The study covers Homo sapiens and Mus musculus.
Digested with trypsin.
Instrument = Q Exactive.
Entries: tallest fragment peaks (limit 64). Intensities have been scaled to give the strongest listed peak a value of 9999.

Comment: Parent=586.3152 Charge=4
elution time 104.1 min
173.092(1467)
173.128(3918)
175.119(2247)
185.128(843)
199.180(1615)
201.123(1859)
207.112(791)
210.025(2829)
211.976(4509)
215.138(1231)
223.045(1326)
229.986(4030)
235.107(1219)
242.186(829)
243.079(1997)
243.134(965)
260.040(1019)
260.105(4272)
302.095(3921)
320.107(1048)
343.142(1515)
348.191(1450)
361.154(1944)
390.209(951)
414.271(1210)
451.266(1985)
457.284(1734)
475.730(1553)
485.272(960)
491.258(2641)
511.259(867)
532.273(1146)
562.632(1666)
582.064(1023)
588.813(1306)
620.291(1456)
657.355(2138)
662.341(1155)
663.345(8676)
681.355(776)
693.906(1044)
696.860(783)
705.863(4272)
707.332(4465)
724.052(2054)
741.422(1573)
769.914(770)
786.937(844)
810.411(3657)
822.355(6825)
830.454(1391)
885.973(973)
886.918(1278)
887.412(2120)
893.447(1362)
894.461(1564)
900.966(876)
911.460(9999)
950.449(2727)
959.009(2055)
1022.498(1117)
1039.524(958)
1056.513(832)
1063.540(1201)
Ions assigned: 175.119 = y1 | 390.209 = y3 | 491.258 = y4 | 707.332 = y6 | 822.355 = y7 | 950.449 = y8 | 475.730 = y8^2 | 1063.540 = y9 | 532.273 = y9^2 | 588.813 = y10^2 | 662.341 = y11^2 | 705.863 = y12^2 | 769.914 = y13^2 | 562.632 = y14^3 | 900.966 = y15^2 | 681.355 = y17^3 | 724.052 = y18^3 | 173.092 = b2 | 414.271 = b4 | 657.355 = b6 | 696.860 = y12-18^2 | 348.191 = int. SFL | 485.272 = int. KLQD
Interpretation: TAKLQDFKSFLLKDSETSQR - very high
Elemental formula: C103H168N28O34 | Precursor error: +1.7 ppm | Backbone bonds with an ion: 16 of 19 | Species: Homo sapiens